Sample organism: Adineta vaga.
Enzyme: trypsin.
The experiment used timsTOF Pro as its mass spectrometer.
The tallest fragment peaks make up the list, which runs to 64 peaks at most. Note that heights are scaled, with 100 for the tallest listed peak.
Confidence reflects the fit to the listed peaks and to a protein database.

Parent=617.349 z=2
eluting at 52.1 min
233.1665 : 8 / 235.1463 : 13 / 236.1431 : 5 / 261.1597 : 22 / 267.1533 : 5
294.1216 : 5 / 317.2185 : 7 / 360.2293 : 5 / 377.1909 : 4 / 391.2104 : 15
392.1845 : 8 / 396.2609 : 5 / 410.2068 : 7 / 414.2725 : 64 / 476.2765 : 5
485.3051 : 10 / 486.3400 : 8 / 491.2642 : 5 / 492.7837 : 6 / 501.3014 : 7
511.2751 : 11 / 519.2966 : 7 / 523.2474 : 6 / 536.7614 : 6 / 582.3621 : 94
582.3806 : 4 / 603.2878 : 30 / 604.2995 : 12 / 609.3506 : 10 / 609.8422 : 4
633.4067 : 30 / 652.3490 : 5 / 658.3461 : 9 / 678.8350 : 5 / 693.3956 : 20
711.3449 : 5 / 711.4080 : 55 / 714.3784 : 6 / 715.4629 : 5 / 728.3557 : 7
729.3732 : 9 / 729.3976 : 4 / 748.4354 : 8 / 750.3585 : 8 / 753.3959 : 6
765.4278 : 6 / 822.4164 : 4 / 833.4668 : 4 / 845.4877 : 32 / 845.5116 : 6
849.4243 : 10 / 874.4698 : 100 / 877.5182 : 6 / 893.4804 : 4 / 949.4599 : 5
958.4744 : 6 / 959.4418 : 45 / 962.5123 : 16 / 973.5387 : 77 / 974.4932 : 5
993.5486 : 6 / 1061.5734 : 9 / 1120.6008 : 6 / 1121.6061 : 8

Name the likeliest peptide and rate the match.
IFVYEPAPGIK
Assignment confidence: 99%

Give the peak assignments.
- 233.17: a2
- 261.16: b2
- 317.22: y3
- 360.23: b3
- 392.18: VYE internal
- 396.26: y4-18
- 410.21: FVY internal
- 414.27: y4
- 485.31: y5
- 582.36: y6
- 693.40: y7-18
- 711.41: y7
- 874.47: y8
- 973.54: y9
- 974.49: b9
- 1120.60: y10

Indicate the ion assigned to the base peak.
At m/z 874.4698: y8, corresponding to the last 8 residues (YEPAPGIK), charge 1+.

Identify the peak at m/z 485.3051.
m/z 485.3051 represents y5, namely the last 5 residues (APGIK), charge 1+.